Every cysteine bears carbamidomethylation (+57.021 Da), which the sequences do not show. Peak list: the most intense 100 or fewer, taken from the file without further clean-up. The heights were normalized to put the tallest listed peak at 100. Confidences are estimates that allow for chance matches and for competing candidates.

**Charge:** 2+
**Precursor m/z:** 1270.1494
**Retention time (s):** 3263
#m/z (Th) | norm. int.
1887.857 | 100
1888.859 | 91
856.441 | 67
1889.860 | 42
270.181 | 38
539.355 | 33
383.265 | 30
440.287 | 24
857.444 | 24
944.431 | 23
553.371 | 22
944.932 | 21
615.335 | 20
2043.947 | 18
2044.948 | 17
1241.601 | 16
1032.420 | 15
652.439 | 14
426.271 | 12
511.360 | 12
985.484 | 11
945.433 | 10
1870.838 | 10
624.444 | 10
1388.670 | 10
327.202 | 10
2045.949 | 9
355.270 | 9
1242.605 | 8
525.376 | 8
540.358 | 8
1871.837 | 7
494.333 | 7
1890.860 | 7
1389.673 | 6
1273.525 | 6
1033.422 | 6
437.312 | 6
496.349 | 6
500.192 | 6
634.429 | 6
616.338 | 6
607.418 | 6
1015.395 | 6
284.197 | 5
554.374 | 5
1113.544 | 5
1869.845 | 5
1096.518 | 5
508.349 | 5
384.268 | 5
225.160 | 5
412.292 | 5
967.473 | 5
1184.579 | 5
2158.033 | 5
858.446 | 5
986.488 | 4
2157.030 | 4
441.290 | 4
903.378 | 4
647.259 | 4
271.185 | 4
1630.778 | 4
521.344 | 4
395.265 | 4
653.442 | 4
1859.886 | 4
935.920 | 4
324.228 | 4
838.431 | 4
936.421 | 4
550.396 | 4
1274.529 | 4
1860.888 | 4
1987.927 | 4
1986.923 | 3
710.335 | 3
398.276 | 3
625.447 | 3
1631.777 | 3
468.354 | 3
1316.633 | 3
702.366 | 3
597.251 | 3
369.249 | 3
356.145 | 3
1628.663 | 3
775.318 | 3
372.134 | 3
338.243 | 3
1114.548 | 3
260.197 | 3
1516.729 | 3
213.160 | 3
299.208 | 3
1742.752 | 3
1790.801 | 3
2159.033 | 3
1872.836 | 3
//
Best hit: GLVIIGVPCNQFGAQEPGSPEEIK - very high
Elemental formula: C112H179N29O36S
Error: +2.1 ppm
Cleavages seen: 17 of 23
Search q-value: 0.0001
From protein: Hydroperoxy fatty acid reductase Gpx2 (gpx2, P73824)
Location: 54-77
Protein's organism: Synechocystis sp.
Neutral mass: 2538.284 Da
Assigned peaks:
- 260.197: y2
- 615.335: y5
- 702.366: y6
- 856.441: y8
- 985.484: y9
- 1113.544: y10
- 1184.579: y11
- 1241.601: y12
- 1388.670: y13
- 1516.729: y14
- 1630.778: y15
- 1790.801: y16
- 1887.857: y17
- 944.431: y17^2
- 1986.923: y18
- 2043.947: y19
- 2157.030: y20
- 270.181: b3
- 383.265: b4
- 496.349: b5
- 553.371: b6
- 652.439: b7
- 838.431: y8-H2O
- 967.473: y9-H2O
- 1096.518: y10-NH3
- 1869.845: y17-H2O
- 1870.838: y17-NH3
- 935.920: y17-NH3^2
- 634.429: b7-H2O
- 355.270: a4
- 468.354: a5
- 525.376: a6
- 624.444: a7
- 213.160: internal-LV
- 284.197: internal-IIG
- 356.145: internal-PEE
- 372.134: internal-PCN
- 500.192: internal-PCNQ
- 597.251: internal-PGSPEE
- 647.259: internal-PCNQF
- 271.185: b3 iso1
- 384.268: b4 iso1
- 554.374: b6 iso1
- 616.338: y5 iso1
- 625.447: a7 iso1
- 653.442: b7 iso1
- 857.444: y8 iso1
- 858.446: y8 iso2
- 936.421: y17-NH3^2 iso1
- 944.932: y17^2 iso1
- 945.433: y17^2 iso2
- 986.488: y9 iso1
- 1114.548: y10 iso1
- 1242.605: y12 iso1
- 1389.673: y13 iso1
- 1631.777: y15 iso1
- 1871.837: y17-NH3 iso1
- 1872.836: y17-NH3 iso2
- 1888.859: y17 iso1
- 1889.860: y17 iso2
- 1890.860: y17 iso3
- 1987.927: y18 iso1
- 2044.948: y19 iso1
- 2045.949: y19 iso2
- 2158.033: y20 iso1
- 2159.033: y20 iso2

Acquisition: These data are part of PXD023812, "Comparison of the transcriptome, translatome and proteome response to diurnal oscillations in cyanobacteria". Species sampled: Synechocystis sp. PCC 6803 substr. GT-I. The sample was digested using trypsin. Note that the data were acquired on Q Exactive HF with HCD fragmentation.